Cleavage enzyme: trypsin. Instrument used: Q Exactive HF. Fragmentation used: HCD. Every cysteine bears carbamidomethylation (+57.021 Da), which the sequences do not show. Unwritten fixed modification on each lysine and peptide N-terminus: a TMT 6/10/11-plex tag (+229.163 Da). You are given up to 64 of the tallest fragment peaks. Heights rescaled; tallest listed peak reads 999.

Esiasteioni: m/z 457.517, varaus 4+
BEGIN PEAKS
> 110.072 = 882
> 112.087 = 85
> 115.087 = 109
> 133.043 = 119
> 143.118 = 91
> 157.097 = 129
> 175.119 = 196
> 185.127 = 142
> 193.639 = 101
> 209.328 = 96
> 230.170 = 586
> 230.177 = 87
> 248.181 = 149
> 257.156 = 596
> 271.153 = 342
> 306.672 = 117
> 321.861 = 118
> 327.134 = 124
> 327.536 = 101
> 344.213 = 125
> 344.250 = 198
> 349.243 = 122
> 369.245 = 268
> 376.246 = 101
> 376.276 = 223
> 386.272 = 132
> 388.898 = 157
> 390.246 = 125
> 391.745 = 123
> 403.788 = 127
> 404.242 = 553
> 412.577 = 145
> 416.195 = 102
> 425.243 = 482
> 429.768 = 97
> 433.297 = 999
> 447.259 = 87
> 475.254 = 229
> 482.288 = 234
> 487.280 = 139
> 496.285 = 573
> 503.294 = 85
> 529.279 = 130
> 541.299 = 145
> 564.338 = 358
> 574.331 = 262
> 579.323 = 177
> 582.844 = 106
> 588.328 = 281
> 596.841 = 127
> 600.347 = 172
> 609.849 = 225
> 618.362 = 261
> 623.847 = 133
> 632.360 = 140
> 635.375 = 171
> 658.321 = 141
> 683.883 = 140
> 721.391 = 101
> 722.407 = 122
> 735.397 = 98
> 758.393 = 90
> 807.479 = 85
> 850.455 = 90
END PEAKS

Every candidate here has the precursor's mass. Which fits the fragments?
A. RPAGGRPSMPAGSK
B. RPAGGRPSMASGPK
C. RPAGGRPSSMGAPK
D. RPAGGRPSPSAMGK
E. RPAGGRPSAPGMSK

RPAGGRPSPSAMGK, option D.

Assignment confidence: secure, 99%
Fragment matches: Imm-R-NH3 at 112.087 | b1^2+ at 193.639 | whole tag at 230.170 | internal GGR at 271.153 | y1 at 376.276 | b1 at 386.272 | b6-NH3^2+ at 404.242 | y2 at 433.297 | b8-NH3^2+ at 496.285 | y3 at 564.338 | b10-NH3^2+ at 588.328 | b10^2+ at 596.841 | b11-NH3^2+ at 623.847 | b11^2+ at 632.360 | y4 at 635.375 | y13^2+ at 721.391 | y5 at 722.407 | b6-NH3 at 807.479